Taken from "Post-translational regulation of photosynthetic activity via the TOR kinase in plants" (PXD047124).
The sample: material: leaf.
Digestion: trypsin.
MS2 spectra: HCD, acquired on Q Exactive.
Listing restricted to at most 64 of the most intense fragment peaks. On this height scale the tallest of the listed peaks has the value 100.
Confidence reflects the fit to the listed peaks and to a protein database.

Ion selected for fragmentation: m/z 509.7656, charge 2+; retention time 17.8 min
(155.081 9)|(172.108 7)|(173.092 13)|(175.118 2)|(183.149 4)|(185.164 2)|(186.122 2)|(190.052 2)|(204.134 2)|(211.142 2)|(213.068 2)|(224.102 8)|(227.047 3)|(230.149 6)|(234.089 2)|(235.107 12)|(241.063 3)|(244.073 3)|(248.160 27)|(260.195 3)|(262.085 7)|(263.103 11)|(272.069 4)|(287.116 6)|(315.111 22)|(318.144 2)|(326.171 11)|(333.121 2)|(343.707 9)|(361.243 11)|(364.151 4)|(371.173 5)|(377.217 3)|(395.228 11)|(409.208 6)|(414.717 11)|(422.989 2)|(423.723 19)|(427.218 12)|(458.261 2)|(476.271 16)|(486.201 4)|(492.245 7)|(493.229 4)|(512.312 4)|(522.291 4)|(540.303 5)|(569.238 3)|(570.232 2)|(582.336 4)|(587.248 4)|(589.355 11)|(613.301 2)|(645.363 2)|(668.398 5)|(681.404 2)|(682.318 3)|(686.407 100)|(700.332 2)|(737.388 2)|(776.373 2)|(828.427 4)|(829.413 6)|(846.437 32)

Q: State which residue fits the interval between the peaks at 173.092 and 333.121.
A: The difference is 160.029, which corresponds to cysteine (C) with carbamidomethylation, residue mass 160.031.

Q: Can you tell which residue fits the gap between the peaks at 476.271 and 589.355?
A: Observed difference: 113.084. Matching residue: leucine or isoleucine (L/I). Residue mass: 113.084.

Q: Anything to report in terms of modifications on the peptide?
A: Yes, specifically carbamidomethylation on C3.

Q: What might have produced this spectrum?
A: ATC[Carbamidomethyl]PIDTLK [0.99]

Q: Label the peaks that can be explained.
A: {"y2+": 260.20, "y3+": 361.24, "y4+": 476.27, "y5+": 589.36, "y6+": 686.41, "y6++": 343.71, "y7+": 846.44, "y7++": 423.72, "b2+": 173.09, "b3+": 333.12, "y4-H2O+": 458.26, "y6-H2O+": 668.40, "y7-H2O+": 828.43, "y7-NH3+": 829.41, "y7-H2O++": 414.72, "b2-H2O+": 155.08, "b3-H2O+": 315.11, "internal PI-CO": 183.15, "internal PI": 211.14, "internal TC[Carbamidomethyl]-CO": 234.09, "internal TC[Carbamidomethyl]-H2O": 244.07, "internal TC[Carbamidomethyl]": 262.09, "internal PID": 326.17, "internal C[Carbamidomethyl]PI": 371.17, "internal PIDT": 427.22, "internal C[Carbamidomethyl]PID": 486.20, "internal PIDTL": 540.30}

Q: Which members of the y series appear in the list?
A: y2, y3, y4, y5, y6 and y7.

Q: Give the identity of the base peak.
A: The peak at m/z 686.407 is assigned to y6+, which represents the last 6 residues (PIDTLK), charge 1+.